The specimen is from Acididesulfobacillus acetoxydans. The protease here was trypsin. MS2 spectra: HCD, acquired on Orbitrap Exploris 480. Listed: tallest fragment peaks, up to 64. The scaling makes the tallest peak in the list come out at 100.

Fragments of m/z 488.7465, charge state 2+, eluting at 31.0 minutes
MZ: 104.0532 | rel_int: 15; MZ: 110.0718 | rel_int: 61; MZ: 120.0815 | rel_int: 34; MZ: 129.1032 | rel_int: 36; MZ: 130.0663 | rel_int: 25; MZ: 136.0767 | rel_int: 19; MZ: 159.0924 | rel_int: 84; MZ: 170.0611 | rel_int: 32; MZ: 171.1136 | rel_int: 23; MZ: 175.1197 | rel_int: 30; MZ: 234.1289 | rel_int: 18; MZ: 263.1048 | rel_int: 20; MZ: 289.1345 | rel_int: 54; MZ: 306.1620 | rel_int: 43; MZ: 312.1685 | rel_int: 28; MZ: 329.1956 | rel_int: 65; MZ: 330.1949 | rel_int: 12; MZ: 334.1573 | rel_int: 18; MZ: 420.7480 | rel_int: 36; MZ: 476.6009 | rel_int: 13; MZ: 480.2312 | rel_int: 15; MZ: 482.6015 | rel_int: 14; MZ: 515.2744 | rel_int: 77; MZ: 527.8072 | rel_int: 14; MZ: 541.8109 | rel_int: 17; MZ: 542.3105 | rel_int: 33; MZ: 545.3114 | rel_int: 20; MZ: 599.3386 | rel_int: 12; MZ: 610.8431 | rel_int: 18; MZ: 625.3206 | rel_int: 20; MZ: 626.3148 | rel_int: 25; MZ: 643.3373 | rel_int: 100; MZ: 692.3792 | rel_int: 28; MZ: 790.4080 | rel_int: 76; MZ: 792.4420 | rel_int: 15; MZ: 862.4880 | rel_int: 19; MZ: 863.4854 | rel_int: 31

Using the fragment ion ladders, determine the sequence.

The precursor's neutral mass is 975.478 Da, given m/z 488.7465 and charge 2+.

y ladder, starting at 19.018 for water plus a proton, read from the C-terminus:
y1 175.1197: +156.1019 = R
y3 329.1956: +154.0759 = a gap consistent with G + P
y4 515.2744: +186.0788 = W
y5 643.3373: +128.0629 = Q
y6 790.4080: +147.0707 = F
Intact peptide (MH+) less the final y ion: 186.08 = W

So far the sequence reads WFQW{154.0759}R, with masses in place of the unread parts.

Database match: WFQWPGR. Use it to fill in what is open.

154.0759 = PG (calculated 154.074)
Total: 975.472 Da calculated, 975.478 Da from the precursor.

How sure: very strong, 99%
Peak identities:
643.3373: y5+
159.0924: imm W
515.2744: y4+
790.4080: y6+
329.1956: y3+
306.1620: a2+
120.0815: imm F
175.1197: y1+
312.1685: y3-NH3+
626.3148: y5-NH3+
334.1573: b2+
480.2312: p-NH3++